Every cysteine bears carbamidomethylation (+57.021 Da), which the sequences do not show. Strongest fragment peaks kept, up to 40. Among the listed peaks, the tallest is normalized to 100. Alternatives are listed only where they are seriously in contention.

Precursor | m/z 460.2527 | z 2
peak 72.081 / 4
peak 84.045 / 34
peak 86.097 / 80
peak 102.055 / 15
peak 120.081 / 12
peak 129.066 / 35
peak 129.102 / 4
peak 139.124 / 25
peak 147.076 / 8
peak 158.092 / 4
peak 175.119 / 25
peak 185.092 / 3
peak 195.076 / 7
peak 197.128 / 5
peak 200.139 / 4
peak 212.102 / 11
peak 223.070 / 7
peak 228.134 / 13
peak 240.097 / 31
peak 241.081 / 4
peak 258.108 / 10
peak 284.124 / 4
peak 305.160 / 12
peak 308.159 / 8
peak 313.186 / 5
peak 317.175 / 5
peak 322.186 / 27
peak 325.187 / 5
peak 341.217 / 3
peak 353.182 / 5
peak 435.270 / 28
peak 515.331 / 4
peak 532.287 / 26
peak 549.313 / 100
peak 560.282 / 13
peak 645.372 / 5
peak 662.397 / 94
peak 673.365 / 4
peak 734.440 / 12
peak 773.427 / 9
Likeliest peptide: EQINLFR
Assignment confidence: 99%
Modifications: none
Chemical formula: C41H66N12O12
Monoisotopic mass: 918.4923 Da
Intensity explained: 76%
Cleavages seen: 5 of 6
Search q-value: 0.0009
Observed mass: 918.491 Da
Order taken from the database: E1-Q2
Labelled peaks: 84.045 [imm E-H2O] | 86.097 [imm L/I] | 102.055 [a1] | 120.081 [imm F] | 158.092 [y1-NH3] | 175.119 [y1] | 200.139 [internal-IN-CO] | 228.134 [internal-IN] | 240.097 [b2-H2O] | 241.081 [b2-NH3] | 258.108 [b2] | 305.160 [y2-NH3] | 322.186 [y2] | 341.217 [internal-INL] | 353.182 [b3-H2O] | 435.270 [y3] | 532.287 [y4-NH3] | 549.313 [y4] | 645.372 [y5-NH3] | 662.397 [y5] | 773.427 [y6-NH3]

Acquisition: Sample organism: Schistosoma mansoni. Conditions of this sample: material: esophageal fragment of adult worm; time: adult, 45 days after mouse infection. Proteins were digested with trypsin. Source instrument: Q Exactive HF.